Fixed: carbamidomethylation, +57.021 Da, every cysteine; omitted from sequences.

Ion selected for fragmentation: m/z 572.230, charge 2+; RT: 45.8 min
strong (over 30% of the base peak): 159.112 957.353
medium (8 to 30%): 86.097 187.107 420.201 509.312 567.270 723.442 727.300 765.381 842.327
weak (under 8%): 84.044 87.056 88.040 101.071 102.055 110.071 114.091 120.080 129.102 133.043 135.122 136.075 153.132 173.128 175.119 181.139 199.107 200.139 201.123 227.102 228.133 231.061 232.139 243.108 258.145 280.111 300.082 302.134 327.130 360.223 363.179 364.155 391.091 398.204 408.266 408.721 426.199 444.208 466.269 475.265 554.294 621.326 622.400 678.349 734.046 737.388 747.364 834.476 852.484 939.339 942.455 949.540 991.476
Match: SVDDCFGMGR, 99%
Modified residues: only the fixed ones
Matched intensity: 61%
Bond coverage: 8 of 9
Ions assigned: 175.119 is y1; 232.139 is y2; 363.179 is y3; 420.201 is y4; 567.270 is y5; 727.300 is y6; 364.155 is y6²⁺; 842.327 is y7; 957.353 is y8; 187.107 is b2; 302.134 is b3; 939.339 is y8-H2O; 159.112 is a2; 231.061 is DD internal; 391.091 is DDC internal; 88.040 is immonium D; 120.080 is immonium F; 133.043 is immonium C(cam)

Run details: The biological source of the sample is Homo sapiens. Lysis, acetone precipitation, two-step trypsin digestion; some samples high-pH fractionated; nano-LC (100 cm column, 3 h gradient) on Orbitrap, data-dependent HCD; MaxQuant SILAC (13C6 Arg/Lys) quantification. Sample conditions: strain: HCA2-hTert; material: primary fibroblasts; genotype: ATG7 knockout; treatment: heavy SILAC labeling (13C6 Arg, 13C6 Lys); time: 6 days of labeling; medium: SILAC MEM with 15% dialyzed FBS; setting: confluent quiescent culture. Peptide fragmentation: HCD.